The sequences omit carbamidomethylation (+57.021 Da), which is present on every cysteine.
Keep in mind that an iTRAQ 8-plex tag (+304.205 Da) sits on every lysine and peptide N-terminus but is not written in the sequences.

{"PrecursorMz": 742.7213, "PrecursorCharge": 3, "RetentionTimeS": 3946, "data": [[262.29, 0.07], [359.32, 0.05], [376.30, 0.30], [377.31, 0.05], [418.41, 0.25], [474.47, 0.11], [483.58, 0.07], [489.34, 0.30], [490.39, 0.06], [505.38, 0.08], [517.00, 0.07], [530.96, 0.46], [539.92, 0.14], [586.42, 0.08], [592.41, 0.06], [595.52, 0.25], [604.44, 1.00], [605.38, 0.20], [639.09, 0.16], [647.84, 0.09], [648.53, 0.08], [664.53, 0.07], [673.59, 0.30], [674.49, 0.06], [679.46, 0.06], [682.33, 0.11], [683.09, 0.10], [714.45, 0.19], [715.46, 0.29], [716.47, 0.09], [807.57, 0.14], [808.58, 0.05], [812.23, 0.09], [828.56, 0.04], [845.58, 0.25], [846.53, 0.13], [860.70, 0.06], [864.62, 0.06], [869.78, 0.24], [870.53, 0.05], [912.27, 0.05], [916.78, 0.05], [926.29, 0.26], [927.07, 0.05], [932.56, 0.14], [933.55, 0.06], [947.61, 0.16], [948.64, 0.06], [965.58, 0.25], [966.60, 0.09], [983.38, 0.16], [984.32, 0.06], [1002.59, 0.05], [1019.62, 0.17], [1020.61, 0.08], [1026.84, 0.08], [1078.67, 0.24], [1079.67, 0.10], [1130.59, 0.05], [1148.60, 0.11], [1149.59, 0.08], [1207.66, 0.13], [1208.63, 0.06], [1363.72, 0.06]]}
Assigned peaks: 604.44 [y5], 489.34 [y4], 376.30 [y3], 715.46 [y6-NH3], 926.29 [b15^2], 418.41 [b1], 595.52 [b9-H2O^2], 965.58 [b7], 845.58 [y7], 1078.67 [b8], 869.78 [b14^2], 605.38 [y5+i], 714.45 [y6-H2O], 1019.62 [y9], 947.61 [b7-H2O], 639.09 [b10-H2O^2], 983.38 [b16^2], 932.56 [y8], 807.57 [b5], 539.92 [b8^2], 1207.66 [b9], 1148.60 [y10], 682.33 [y12^2 or b11-H2O^2], 1079.67 [b8+i], 812.23 [b13^2], 647.84 [b10^2], 966.60 [b7+i], 716.47 [y6-NH3+i], 1026.84 [b17^2], 586.42 [y5-H2O], 505.38 [b2], 1149.59 [y10+i], 1020.61 [y9+i], 262.29 [y2], 490.39 [y4+i], 679.46 [b4], 933.55 [y8+i], 1208.63 [b9+i], 1363.72 [b11-H2O], 592.41 [b3], 864.62 [b6], 860.70 [b14-H2O^2], 1130.59 [y10-H2O], 359.32 [y3-NH3], 377.31 [y3+i], 1002.59 [y9-NH3], 808.58 [b5+i], 828.56 [y7-NH3]
Proposed sequence: LSSSQGTIESSLQDINSR
Conf.: very high, 99%
Modified residues: only the fixed ones; Formula: C84[13C]7H156N27[15N]O36; Calculated monoisotopic mass: 2225.1442 Da; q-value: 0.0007; Source protein: Serine/threonine-protein kinase TBK1 (Tbk1, D4A7D3); Protein positions: 508-525; Stretches of unproven order: L12-Q13

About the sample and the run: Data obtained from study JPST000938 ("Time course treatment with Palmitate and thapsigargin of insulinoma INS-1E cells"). Organism(s): Rattus rattus. Experimental condition: material: INS-1E insulinoma cells; strain: INS-1E. Peptides were generated by digestion with trypsin. Instrument used: LTQ Orbitrap Velos. Fragmentation used: CID. Fragment m/z values are accurate only to about 0.5.